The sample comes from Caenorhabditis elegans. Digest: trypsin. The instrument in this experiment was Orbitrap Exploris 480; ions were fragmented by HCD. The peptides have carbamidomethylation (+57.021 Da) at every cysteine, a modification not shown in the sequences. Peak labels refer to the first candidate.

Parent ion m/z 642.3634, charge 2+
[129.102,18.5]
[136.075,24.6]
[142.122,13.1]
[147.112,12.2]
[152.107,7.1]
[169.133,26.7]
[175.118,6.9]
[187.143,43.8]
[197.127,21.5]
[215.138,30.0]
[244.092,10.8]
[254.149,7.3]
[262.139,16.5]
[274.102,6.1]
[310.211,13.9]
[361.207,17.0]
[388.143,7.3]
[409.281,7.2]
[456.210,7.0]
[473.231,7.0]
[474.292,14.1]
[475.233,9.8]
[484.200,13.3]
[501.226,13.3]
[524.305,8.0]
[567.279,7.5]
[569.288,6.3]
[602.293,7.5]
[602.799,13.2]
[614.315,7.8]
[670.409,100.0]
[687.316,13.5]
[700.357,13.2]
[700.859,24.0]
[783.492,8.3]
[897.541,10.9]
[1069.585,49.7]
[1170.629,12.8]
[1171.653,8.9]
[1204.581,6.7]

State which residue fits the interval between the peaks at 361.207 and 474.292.
With a residue mass of 113.084, leucine or isoleucine (L/I) matches the gap of 113.085.

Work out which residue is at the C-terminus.
Lysine [K].

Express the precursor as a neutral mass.
1282.712 Da, i.e. (m/z − 1.00728) × 2.

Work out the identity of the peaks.
670.409	y6
1069.585	y10
187.143	a2
215.138	b2
197.127	b2-H2O
129.102	y1-H2O
361.207	y3
262.139	y2
474.292	y4
310.211	internal-IPV
484.200	b5-NH3
501.226	b5
1170.629	y11
147.112	y1
897.541	y8
783.492	y7
524.305	internal-PVIVD
614.315	b6
388.143	internal-TGDN
254.149	b3-H2O
409.281	internal-PVIV
473.231	a5
274.102	internal-TGD

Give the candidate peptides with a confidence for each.
LTGDNIPVIVDK, 99%

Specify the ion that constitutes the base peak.
Identity of m/z 670.409: y6 - the last 6 residues (PVIVDK), charge 1+.